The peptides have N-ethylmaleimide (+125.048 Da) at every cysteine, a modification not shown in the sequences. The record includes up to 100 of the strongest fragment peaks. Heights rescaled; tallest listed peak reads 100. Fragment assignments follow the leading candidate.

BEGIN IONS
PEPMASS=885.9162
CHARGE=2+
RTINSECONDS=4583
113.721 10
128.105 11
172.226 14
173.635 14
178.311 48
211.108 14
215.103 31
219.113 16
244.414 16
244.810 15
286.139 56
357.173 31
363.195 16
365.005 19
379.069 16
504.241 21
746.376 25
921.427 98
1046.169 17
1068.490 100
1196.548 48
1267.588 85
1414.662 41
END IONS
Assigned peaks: 363.195 is y3, 921.427 is y9, 1068.490 is y10, 1196.548 is y11, 1267.588 is y12, 1414.662 is y13, 215.103 is b2, 286.139 is b3, 357.173 is b4, 504.241 is b5, 219.113 is internal AF
Sequences that fit: {"DVAAFAQFGSDLDASTR": 0.99}
Modified residues: none
Chemical formula: C76H115N21O28
Theoretical neutral mass: 1769.8220 Da
Mass error: -2.4 ppm
Bond coverage: 8 of 16
Precursor neutral mass: 1769.818 Da
Order not shown by the fragments: D1-V2, G9-A14, S15-R17

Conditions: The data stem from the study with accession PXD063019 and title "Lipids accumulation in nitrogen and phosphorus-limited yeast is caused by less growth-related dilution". The study's record names Yarrowia lipolytica and Rhodotorula toruloides. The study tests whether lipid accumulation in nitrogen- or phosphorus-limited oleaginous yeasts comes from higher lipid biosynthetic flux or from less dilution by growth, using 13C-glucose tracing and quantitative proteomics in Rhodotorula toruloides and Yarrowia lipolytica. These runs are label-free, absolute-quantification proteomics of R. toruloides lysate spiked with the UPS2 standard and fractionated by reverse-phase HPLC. Conditions of this sample: strain: IFO0880; material: cells; method: label-free data-dependent acquisition, Orbitrap Fusion Lumos. The peptides result from digestion with trypsin. Fragmentation method: HCD.